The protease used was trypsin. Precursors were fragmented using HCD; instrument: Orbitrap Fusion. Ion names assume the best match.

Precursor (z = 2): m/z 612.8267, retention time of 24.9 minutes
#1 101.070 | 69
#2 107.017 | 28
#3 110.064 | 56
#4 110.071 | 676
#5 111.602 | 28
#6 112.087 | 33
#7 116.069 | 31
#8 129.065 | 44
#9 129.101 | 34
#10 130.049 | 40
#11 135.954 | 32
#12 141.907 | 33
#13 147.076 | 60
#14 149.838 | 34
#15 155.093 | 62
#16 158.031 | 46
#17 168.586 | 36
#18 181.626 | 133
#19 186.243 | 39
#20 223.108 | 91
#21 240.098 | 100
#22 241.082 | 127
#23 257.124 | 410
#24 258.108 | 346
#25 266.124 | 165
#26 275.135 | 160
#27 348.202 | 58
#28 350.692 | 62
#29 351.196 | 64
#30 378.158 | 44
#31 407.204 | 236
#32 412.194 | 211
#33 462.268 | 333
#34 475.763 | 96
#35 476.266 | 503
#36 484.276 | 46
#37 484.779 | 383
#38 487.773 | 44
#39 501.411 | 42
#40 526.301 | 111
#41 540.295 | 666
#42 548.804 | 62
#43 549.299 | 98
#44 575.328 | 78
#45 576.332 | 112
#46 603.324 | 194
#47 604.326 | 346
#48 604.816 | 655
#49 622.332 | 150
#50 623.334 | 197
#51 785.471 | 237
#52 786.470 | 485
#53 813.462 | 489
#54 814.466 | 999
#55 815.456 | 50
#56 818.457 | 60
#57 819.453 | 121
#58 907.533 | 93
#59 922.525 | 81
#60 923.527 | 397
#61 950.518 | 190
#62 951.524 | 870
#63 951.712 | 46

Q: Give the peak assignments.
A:
147.076 → y1
275.135 → y2
412.194 → y3
622.332 → y5
818.457 → y7
407.204 → b3
603.324 → b5
350.692 → b6++
813.462 → b7
950.518 → b8
475.763 → b8++
129.065 → y1-H2O
130.049 → y1-NH3
257.124 → y2-H2O
258.108 → y2-NH3
223.108 → a2
575.328 → a5
785.471 → a7
922.525 → a8
348.202 → int PLH
101.070 → imm Q
110.071 → imm H
112.087 → imm R-NH3

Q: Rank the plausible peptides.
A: SYRPVPLHQQ (prob. 0.99)

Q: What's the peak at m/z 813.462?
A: The ion at m/z 813.462 is b7, corresponding to the first 7 residues (SYRPVPL), charge 1+.

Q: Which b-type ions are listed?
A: b3, b5, b6, b7 and b8.